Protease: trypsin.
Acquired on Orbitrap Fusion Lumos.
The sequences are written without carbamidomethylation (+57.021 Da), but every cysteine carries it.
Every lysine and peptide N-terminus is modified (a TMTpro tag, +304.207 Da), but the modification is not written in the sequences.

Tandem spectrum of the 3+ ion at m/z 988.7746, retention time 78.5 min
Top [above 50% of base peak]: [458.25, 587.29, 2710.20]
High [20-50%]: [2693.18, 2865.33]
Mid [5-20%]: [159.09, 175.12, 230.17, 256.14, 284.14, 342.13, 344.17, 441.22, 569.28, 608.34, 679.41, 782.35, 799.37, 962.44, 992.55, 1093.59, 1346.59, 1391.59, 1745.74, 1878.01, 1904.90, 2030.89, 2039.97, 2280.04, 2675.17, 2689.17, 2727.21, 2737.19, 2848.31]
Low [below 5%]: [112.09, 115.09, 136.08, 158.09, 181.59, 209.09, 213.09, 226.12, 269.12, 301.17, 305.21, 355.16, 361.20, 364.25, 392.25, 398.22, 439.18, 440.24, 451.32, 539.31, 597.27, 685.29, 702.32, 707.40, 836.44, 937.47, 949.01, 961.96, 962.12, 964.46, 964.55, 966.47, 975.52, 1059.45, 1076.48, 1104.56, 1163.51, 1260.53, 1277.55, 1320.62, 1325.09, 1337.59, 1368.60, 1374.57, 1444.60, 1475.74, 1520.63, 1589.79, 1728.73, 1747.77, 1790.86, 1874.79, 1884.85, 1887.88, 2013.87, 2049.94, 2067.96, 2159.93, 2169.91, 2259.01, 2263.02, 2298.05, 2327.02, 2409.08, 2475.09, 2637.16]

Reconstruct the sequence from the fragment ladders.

The neutral mass is 2963.302 Da for the 3+ precursor at m/z 988.7746.

y ions in order from the C-terminus, measured from water plus a proton (19.018):
y1 175.12: +156.10 = R
y2 361.20: +186.08 = W
y3 458.25: +97.05 = P
y4 587.29: +129.04 = E
y5 702.32: +115.03 = D
y6 799.37: +97.05 = P
y7 962.44: +163.07 = Y
y8 1076.48: +114.04 = N
y9 1163.51: +87.03 = S
y10 1277.55: +114.04 = N
y11 1391.59: +114.04 = N
y12 1520.63: +129.04 = E
y14 1745.74: +225.11 = tentatively P + Q, order unknown
y15 1874.79: +129.05 = E
y16 2030.89: +156.10 = R
y17 2159.93: +129.04 = E
y18 2259.01: +99.08 = V
From the last y ion up to MH+: 705.30 = an unassigned stretch

Starting from a proton (1.007), the b series reads from the N-terminus:
b1 392.25: +391.24 = S with the terminal +304.21
b2 539.31: +147.06 = F

From b 539.31, y 2259.01 and the neutral mass: 167.00 = S(+79.97)

So far the sequence reads SFS(+79.97)VERE<gap 225.11>ENNSNYPDEPWR, with masses in place of the unread parts.

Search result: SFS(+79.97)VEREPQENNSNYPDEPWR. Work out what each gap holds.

PQ accounts for the 225.11 gap (calc. 225.111).
The whole peptide comes to 2963.305 Da, against 2963.302 measured.

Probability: 99%
Matched peaks: 175.12 y1; 361.20 y2; 458.25 y3; 587.29 y4; 702.32 y5; 799.37 y6; 962.44 y7; 1076.48 y8; 1163.51 y9; 1277.55 y10; 1391.59 y11; 1520.63 y12; 1745.74 y14; 1874.79 y15; 2030.89 y16; 2159.93 y17; 2259.01 y18; 392.25 b1; 539.31 b2; 158.09 y1-NH3; 344.17 y2-NH3; 440.24 y3-H2O; 441.22 y3-NH3; 569.28 y4-H2O; 685.29 y5-NH3; 782.35 y6-NH3; 1059.45 y8-NH3; 1260.53 y10-NH3; 1374.57 y11-NH3; 1728.73 y14-NH3; 2013.87 y16-NH3; 2475.09 y20-H3PO4; 608.34 b3-H3PO4; 707.40 b4-H3PO4; 836.44 b5-H3PO4; 992.55 b6-H3PO4; 1475.74 b10-H3PO4; 1589.79 b11-H3PO4; 1790.86 b13-H3PO4; 1904.90 b14-H3PO4; 2067.96 b15-H3PO4; 2280.04 b17-H3PO4; 2409.08 b18-H3PO4; 364.25 a1; 213.09 int. PD; 226.12 int. PQ; 256.14 int. PW-CO; 284.14 int. PW; 342.13 int. PDE; 355.16 int. EPQ; 439.18 int. PDEP; 112.09 imm. R-NH3; 136.08 imm. Y; 159.09 imm. W; 305.21 tag ion